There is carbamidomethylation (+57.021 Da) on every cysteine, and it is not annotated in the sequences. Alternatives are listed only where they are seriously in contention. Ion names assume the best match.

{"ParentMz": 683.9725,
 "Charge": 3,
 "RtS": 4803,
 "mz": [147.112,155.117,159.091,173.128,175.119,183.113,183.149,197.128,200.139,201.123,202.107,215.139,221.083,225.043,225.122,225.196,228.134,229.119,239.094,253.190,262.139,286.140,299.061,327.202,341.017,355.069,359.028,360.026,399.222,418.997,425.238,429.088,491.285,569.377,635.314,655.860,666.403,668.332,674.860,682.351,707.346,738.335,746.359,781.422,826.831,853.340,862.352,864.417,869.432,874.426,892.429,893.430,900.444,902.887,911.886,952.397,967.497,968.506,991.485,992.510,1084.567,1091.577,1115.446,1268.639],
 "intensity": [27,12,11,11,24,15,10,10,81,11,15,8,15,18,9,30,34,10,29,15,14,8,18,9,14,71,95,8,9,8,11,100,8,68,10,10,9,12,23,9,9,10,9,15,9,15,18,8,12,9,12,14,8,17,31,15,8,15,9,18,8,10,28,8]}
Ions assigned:
147.11 → y1
200.14 → a2
228.13 → b2
327.20 → b3
738.34 → y7
826.83 → y16 2+
853.34 → y17-H2O 2+
862.35 → y17 2+
902.89 → y18-H2O 2+
911.89 → y18 2+
Interpretation: NIVAVGAGFCDGLGFGDNTK with a calcium ion in place of two protons (+37.947 Da); the site is not settled
How sure: 30%
Precursor neutral mass: 2048.896 Da

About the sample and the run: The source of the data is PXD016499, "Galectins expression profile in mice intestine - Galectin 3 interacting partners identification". The sample comes from Mus musculus. Conditions of this sample: strain: C57BL/6; material: jejunum enterocytes. Proteolytic enzyme: trypsin. How were the ions fragmented? By HCD.